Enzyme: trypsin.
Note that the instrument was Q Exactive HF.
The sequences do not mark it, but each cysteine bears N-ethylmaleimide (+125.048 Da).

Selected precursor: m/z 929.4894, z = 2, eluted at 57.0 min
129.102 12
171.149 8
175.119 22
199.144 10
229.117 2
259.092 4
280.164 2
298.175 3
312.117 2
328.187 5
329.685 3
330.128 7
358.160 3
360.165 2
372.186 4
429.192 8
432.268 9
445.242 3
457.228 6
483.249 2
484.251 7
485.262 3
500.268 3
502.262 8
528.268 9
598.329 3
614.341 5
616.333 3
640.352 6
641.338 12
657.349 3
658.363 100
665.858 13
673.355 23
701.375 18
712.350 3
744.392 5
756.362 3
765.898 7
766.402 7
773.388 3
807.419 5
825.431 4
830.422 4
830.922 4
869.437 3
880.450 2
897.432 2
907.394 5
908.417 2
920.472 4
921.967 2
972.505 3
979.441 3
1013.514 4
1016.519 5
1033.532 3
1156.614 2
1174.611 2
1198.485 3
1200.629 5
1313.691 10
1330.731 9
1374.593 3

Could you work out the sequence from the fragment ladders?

The precursor ion (m/z 929.4894, charge 2+) has a neutral mass of 1856.964 Da.

We read the y series from the C-terminus, starting from water plus a proton (19.018):
y1 175.119: +156.101 = R
y3 432.268: +257.149 = possibly E + K, or R + T (order not shown)
y5 658.363: +226.095 = possibly E + P (order not shown)
y6 773.388: +115.025 = D
y8 1033.532: +260.144 = possibly F + L/I (order not shown)
Difference between MH+ and the last y ion: 824.44 = residues left unassigned

b ions in order from the N-terminus, measured from a proton (1.007):
b2 199.144: +198.137 = a mass that would fit V + V
b3 328.187: +129.043 = E
b4 457.228: +129.041 = E
b5 528.268: +71.040 = A
b7 712.350: +184.082 = possibly P + S (order not shown)
b8 825.431: +113.081 = L/I
b9 972.505: +147.074 = F

b 972.505 plus y 773.388 differs from the neutral mass plus two protons by 113.09 = L/I

The steps fix [198.137 Da]EEA[184.082 Da]LFLD[226.095 Da][257.149 Da]R, where a mass stands for residues that they leave open. L stands for leucine or isoleucine, which have the same mass.

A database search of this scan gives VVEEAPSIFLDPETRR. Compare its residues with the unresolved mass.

The gap of 198.137 is VV, calculated 198.137.
The gap of 184.082 is PS, calculated 184.085.
The gap of 226.095 is PE, calculated 226.095.
The gap of 257.149 is TR, calculated 257.149.
The whole peptide comes to 1856.963 Da, against 1856.964 measured.

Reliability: high
Peak labels:
| m/z | ion |
|---|---|
| 175.12 | y1 |
| 432.27 | y3 |
| 658.36 | y5 |
| 773.39 | y6 |
| 1033.53 | y8 |
| 665.86 | y11++ |
| 701.38 | y12++ |
| 765.90 | y13++ |
| 830.42 | y14++ |
| 199.14 | b2 |
| 328.19 | b3 |
| 457.23 | b4 |
| 528.27 | b5 |
| 712.35 | b7 |
| 825.43 | b8 |
| 972.51 | b9 |
| 640.35 | y5-H2O |
| 641.34 | y5-NH3 |
| 756.36 | y6-NH3 |
| 869.44 | y7-NH3 |
| 1016.52 | y8-NH3 |
| 1313.69 | y11-NH3 |
| 657.35 | y11-NH3++ |
| 807.42 | b8-H2O |
| 171.15 | a2 |
| 500.27 | a5 |
| 920.47 | precursor-H2O++ |
| 229.12 | VE internal |
| 259.09 | EE internal |
| 280.16 | PSI-H2O internal |
| 298.18 | PSI internal |
| 312.12 | EEA-H2O internal |
| 330.13 | EEA internal |
| 358.16 | VEE internal |
| 445.24 | PSIF internal |
| 484.25 | PETR internal |
| 673.36 | PSIFLD internal |
| 766.40 | y13++ M+1 |
| 830.92 | y14++ M+1 |